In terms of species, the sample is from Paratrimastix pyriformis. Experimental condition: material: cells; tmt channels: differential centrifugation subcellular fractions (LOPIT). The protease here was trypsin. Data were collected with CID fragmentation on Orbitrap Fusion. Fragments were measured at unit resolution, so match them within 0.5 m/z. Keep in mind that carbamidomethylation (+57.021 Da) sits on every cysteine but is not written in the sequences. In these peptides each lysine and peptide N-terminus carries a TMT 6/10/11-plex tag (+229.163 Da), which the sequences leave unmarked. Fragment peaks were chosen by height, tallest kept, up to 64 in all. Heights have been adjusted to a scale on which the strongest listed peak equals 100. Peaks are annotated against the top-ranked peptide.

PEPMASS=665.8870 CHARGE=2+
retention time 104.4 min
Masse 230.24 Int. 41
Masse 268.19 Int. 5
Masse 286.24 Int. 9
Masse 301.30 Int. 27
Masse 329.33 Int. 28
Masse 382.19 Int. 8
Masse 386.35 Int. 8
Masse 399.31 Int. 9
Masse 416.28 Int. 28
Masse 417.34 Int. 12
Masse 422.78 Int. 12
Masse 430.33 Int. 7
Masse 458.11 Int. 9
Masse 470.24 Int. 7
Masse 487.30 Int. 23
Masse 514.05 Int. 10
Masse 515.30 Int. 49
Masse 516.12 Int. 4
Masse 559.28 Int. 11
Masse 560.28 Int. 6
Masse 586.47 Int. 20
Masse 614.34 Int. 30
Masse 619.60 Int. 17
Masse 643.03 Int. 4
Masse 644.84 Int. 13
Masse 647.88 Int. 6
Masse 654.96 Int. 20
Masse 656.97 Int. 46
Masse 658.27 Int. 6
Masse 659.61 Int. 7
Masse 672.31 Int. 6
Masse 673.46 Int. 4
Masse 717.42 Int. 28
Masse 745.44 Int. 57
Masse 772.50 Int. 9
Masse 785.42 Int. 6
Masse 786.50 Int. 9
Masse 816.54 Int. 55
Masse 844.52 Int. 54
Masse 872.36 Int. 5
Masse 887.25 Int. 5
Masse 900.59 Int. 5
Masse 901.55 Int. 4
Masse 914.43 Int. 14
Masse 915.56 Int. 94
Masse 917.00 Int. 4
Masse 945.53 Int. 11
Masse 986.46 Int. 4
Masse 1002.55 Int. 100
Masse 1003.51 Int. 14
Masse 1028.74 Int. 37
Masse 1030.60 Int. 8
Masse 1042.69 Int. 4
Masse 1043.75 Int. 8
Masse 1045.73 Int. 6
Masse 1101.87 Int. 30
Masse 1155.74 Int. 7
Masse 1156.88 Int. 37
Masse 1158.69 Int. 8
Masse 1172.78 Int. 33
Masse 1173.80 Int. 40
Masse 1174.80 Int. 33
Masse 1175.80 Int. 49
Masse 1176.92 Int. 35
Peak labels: 286.24: y2-NH3; 301.30: a1; 329.33: b1; 386.35: b2; 399.31: y3-NH3; 416.28: y3; 470.24: y4-NH3; 487.30: y4 or a3; 515.30: b3; 516.12: b3 13C; 586.47: y5; 614.34: b4; 656.97: precursor-H2O++; 717.42: y6; 745.44: b5; 816.54: y7; 844.52: b6; 915.56: b7; 945.53: y8; 1002.55: y9; 1003.51: y9 13C; 1028.74: b8
First choice: VGEVMVALQR
How sure: 99%
PTMs: only the fixed ones
Monoisotopic mass: 1329.7641 Da
Share of listed intensity explained: 57%
From protein: EF-hand domain-containing protein (PAPYR_11849, A0ABQ8U2Y1)
Location: 240-249
Taxon: Paratrimastix pyriformis
Residues the ladder does not order: Q9-R10